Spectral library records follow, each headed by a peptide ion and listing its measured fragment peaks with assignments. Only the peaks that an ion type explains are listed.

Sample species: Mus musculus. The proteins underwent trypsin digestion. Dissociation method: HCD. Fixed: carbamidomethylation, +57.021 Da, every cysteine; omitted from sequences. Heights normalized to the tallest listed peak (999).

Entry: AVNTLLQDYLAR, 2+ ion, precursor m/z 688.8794
136.076 72 imm. Y
143.118 491 a2+
171.113 271 b2+
175.119 231 y1+
185.128 29 internal-LA
187.144 47 internal-TL-CO
188.103 104 internal-NT-CO
197.128 37 internal-TL-H2O
198.087 152 internal-NT-H2O
214.119 53 internal-VN
215.139 81 internal-TL
216.098 221 internal-NT
242.150 46 internal-LQ
246.156 98 y2+
285.156 124 b3+
297.155 41 internal-VNT-H2O
311.171 107 internal-NTL-H2O
315.166 30 internal-VNT
329.182 93 internal-NTL
359.240 62 y3+
368.193 198 b4-H2O+
386.203 160 b4+
471.292 55 a5+
481.277 93 b5-H2O+
499.286 30 b5+
522.303 339 y4+
594.822 31 y10-H2O++
637.330 195 y5+
747.379 49 y6-H2O+
748.363 64 y6-NH3+
765.389 532 y6+
861.446 33 y7-NH3+
878.473 999 y7+
991.556 287 y8+
1092.604 177 y9+
1188.639 39 y10-H2O+
1189.629 68 y10-NH3+
1206.649 168 y10+
Confidence in the match: 99%

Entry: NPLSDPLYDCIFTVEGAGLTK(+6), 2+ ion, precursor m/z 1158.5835
153.133 110 y1+
183.149 402 internal-PL-CO
184.108 204 a2+
195.077 183 b2-NH3+
201.123 83 internal-LS
211.144 348 internal-PL
212.103 553 b2+
254.181 242 y2+
280.165 139 internal-PLS-H2O
298.176 87 internal-PLS
307.176 368 b3-H2O+
308.160 698 b3-NH3+
325.187 999 b3+
357.177 103 internal-VEGA
374.208 76 internal-PLY
394.207 129 b4-H2O+
395.191 288 b4-NH3+
412.219 260 b4+
413.202 493 internal-PLSD
424.286 261 y4+
489.234 249 internal-DPLY
495.324 124 y5+
509.236 294 b5-H2O+
510.222 117 b5-NH3+
527.246 384 b5+
552.345 435 y6+
663.376 90 y7-H2O+
681.388 358 y7+
780.456 184 y8+
881.502 288 y9+
895.461 120 y16++
1028.570 258 y10+
1141.654 97 y11+
1301.683 173 y12+
1416.715 215 y13+
1579.773 156 y14+
1580.783 178 y14+ iso1
1789.908 192 y16+
1790.916 250 y16+ iso1
Confidence in the match: 99%

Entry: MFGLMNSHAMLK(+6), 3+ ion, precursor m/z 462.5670
104.053 999 imm. M
110.072 114 imm. H
120.081 800 imm. F
135.123 248 y1-H2O+
136.107 253 y1-NH3+
143.118 657 internal-GL-CO
153.133 351 y1+
171.113 209 internal-GL
177.102 174 internal-FG-CO
205.097 186 internal-FG
246.091 56 internal-MN
251.121 876 a2+
266.217 132 y2+
279.116 93 b2+
296.135 53 internal-SHA
318.181 116 internal-FGL
336.138 72 b3+
397.258 96 y3+
410.178 81 internal-NSHA
468.295 178 y4+
469.239 133 y8++
525.781 52 y9++
554.291 68 y10++
605.354 112 y5+
692.385 157 y6+
806.428 310 y7+
937.469 249 y8+
Confidence in the match: 99%